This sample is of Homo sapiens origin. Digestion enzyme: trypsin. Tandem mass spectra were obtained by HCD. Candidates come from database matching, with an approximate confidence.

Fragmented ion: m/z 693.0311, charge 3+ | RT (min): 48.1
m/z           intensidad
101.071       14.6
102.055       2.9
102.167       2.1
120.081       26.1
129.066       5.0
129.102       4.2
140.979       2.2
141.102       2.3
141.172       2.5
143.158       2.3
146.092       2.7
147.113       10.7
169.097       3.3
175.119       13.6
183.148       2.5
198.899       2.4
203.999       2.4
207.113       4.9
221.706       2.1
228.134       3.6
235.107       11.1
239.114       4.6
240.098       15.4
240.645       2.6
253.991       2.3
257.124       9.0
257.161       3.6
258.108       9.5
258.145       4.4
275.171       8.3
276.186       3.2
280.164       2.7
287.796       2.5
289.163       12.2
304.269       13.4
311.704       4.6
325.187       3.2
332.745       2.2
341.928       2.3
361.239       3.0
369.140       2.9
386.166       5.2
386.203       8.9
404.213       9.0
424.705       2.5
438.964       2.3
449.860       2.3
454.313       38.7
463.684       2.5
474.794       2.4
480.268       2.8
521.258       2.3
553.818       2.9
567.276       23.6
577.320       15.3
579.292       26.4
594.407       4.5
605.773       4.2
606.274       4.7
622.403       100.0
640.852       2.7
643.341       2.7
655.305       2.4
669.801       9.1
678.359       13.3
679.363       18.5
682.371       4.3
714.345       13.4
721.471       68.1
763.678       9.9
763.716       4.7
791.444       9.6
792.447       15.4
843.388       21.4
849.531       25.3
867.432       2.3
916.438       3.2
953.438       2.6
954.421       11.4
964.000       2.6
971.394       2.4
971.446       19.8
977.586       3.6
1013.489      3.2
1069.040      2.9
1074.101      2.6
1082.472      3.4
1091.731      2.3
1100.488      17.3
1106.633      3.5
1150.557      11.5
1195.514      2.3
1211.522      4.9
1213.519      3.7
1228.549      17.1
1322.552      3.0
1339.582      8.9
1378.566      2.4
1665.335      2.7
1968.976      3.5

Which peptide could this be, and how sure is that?
RALLPAVQQEQEFYEQK (0.99)

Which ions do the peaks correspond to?
101.071	imm Q
102.055	imm E
120.081	imm F
129.102	y1-H2O
141.102	int. PA-CO
147.113	y1
169.097	int. PA
228.134	int. VQ
240.098	int. QE-H2O
257.124	int. QQ
257.161	y2-H2O
258.108	int. QE
258.145	y2-NH3
275.171	y2
276.186	b5^2
311.704	b6^2
361.239	b7^2
386.166	int. QQE
386.203	y3-H2O
404.213	y3
454.313	b4
553.818	b10^2
567.276	y4
594.407	a6
605.773	y9-H2O^2
606.274	y9-H2O^2 iso1
622.403	b6
669.801	y10-H2O^2
682.371	b12^2
714.345	y5
721.471	b7
843.388	y6
849.531	b8
953.438	y7-H2O
954.421	y7-NH3
971.446	y7
977.586	b9
1082.472	y8-H2O
1100.488	y8
1106.633	b10
1211.522	y9-NH3
1228.549	y9
1339.582	y10-NH3